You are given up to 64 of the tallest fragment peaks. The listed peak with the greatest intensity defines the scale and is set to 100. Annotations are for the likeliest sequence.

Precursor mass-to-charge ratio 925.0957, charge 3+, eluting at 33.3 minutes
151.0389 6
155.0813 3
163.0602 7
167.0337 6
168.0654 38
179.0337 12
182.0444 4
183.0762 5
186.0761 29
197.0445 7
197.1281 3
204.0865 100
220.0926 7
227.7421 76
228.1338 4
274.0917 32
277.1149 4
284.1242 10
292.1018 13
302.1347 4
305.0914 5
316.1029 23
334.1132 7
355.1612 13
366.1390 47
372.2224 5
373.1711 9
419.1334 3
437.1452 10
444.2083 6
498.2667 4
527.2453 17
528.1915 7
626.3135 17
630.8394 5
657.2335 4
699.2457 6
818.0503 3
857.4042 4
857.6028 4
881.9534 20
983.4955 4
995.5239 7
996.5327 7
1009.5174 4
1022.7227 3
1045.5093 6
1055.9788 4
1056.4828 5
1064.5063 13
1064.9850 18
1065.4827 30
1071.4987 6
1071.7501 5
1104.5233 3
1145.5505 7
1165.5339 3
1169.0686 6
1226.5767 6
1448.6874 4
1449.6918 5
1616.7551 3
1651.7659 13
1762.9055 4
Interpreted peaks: 220.09: y2 | 228.13: b2 | 277.11: y3 | 419.13: y4-H2O | 437.15: y4 | 1169.07: b21 2+
Proposed peptides:
1) LNQATVTSNRPGLFYGQC[+57.0215]SEIC[+57.0215]GSN [tentative]
Observed mass: 2772.265 Da

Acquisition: Cleavage enzyme: trypsin. How were the ions fragmented? By HCD.